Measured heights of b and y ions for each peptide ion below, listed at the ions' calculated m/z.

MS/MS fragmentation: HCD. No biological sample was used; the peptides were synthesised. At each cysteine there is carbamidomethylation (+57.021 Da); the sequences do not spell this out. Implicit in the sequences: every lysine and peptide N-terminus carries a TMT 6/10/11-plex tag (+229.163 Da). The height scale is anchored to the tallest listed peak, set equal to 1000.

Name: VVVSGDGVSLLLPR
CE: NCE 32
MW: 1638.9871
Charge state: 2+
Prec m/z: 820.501
* m/z: 175.119 int: 90 assignment: y1
* m/z: 272.172 int: 270 assignment: y2
* m/z: 329.239 int: 1000 assignment: b1
* m/z: 385.256 int: 90 assignment: y3
* m/z: 428.307 int: 750 assignment: b2
* m/z: 498.340 int: 60 assignment: y4
* m/z: 527.375 int: 510 assignment: b3
* m/z: 611.424 int: 40 assignment: y5
* m/z: 614.407 int: 190 assignment: b4
* m/z: 671.429 int: 40 assignment: b5
* m/z: 698.456 int: 80 assignment: y6
* m/z: 786.456 int: 670 assignment: b6
* m/z: 797.524 int: 30 assignment: y7
* m/z: 843.477 int: 100 assignment: b7
* m/z: 854.546 int: 980 assignment: y8
* m/z: 942.546 int: 120 assignment: b8
* m/z: 969.573 int: 60 assignment: y9
* m/z: 1026.594 int: 210 assignment: y10
* m/z: 1029.578 int: 120 assignment: b9
* m/z: 1113.626 int: 530 assignment: y11
* m/z: 1142.662 int: 120 assignment: b10
* m/z: 1212.695 int: 510 assignment: y12
* m/z: 1255.746 int: 170 assignment: b11
* m/z: 1311.763 int: 690 assignment: y13
* m/z: 1368.830 int: 140 assignment: b12
* m/z: 1465.883 int: 30 assignment: b13

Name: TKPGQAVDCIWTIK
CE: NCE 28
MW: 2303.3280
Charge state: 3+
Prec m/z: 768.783
* m/z: 331.218 int: 30 assignment: b1
* m/z: 344.742 int: 110 assignment: b2^2
* m/z: 376.276 int: 330 assignment: y1
* m/z: 388.747 int: 30 assignment: y4^2
* m/z: 421.779 int: 20 assignment: b4^2
* m/z: 485.808 int: 120 assignment: b5^2
* m/z: 489.360 int: 270 assignment: y2
* m/z: 521.326 int: 230 assignment: b6^2
* m/z: 525.304 int: 10 assignment: y6^2
* m/z: 570.861 int: 340 assignment: b7^2
* m/z: 590.407 int: 520 assignment: y3
* m/z: 628.374 int: 820 assignment: b8^2
* m/z: 688.476 int: 70 assignment: b2
* m/z: 708.389 int: 850 assignment: b9^2
* m/z: 764.932 int: 1000 assignment: b10^2
* m/z: 776.487 int: 960 assignment: y4
* m/z: 808.937 int: 40 assignment: y12^2
* m/z: 857.971 int: 240 assignment: b11^2
* m/z: 889.571 int: 120 assignment: y5
* m/z: 908.495 int: 110 assignment: b12^2
* m/z: 965.037 int: 40 assignment: b13^2
* m/z: 970.609 int: 20 assignment: b5
* m/z: 987.566 int: 20 assignment: y13^2
* m/z: 1041.646 int: 30 assignment: b6
* m/z: 1049.602 int: 170 assignment: y6
* m/z: 1140.714 int: 20 assignment: b7
* m/z: 1164.628 int: 110 assignment: y7
* m/z: 1255.741 int: 40 assignment: b8
* m/z: 1263.697 int: 30 assignment: y8
* m/z: 1415.772 int: 20 assignment: b9
* m/z: 1528.856 int: 30 assignment: b10
* m/z: 1616.867 int: 20 assignment: y12

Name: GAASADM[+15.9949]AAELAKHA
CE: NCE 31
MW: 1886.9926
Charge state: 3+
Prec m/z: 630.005
* m/z: 227.114 int: 1000 assignment: y2
* m/z: 292.690 int: 164 assignment: y3^2
* m/z: 328.208 int: 301 assignment: y4^2
* m/z: 358.229 int: 27 assignment: b2
* m/z: 384.750 int: 548 assignment: y5^2
* m/z: 449.271 int: 247 assignment: y6^2
* m/z: 484.790 int: 247 assignment: y7^2
* m/z: 520.309 int: 96 assignment: y8^2
* m/z: 584.372 int: 726 assignment: y3
* m/z: 587.335 int: 178 assignment: b5
* m/z: 593.826 int: 247 assignment: y9^2
* m/z: 651.340 int: 27 assignment: y10^2
* m/z: 655.409 int: 945 assignment: y4
* m/z: 702.362 int: 740 assignment: b6
* m/z: 768.493 int: 452 assignment: y5
* m/z: 831.450 int: 698 assignment: b13^2
* m/z: 849.397 int: 192 assignment: b7
* m/z: 897.536 int: 356 assignment: y6
* m/z: 920.435 int: 192 assignment: b8
* m/z: 968.573 int: 178 assignment: y7
* m/z: 991.472 int: 96 assignment: b9
* m/z: 1039.610 int: 68 assignment: y8
* m/z: 1120.514 int: 192 assignment: b10
* m/z: 1233.598 int: 27 assignment: b11
* m/z: 1304.635 int: 14 assignment: b12

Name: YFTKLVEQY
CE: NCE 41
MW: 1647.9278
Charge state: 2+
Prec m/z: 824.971
* m/z: 182.081 int: 130 assignment: y1
* m/z: 310.140 int: 40 assignment: y2
* m/z: 393.234 int: 900 assignment: b1
* m/z: 499.807 int: 1000 assignment: b4^2
* m/z: 540.302 int: 590 assignment: b2
* m/z: 556.349 int: 890 assignment: b5^2
* m/z: 605.884 int: 420 assignment: b6^2
* m/z: 641.350 int: 530 assignment: b3
* m/z: 670.405 int: 510 assignment: b7^2
* m/z: 734.434 int: 60 assignment: b8^2
* m/z: 998.608 int: 170 assignment: b4
* m/z: 1008.593 int: 110 assignment: y6
* m/z: 1109.640 int: 70 assignment: y7
* m/z: 1111.692 int: 100 assignment: b5
* m/z: 1210.760 int: 50 assignment: b6
* m/z: 1256.709 int: 100 assignment: y8
* m/z: 1339.803 int: 30 assignment: b7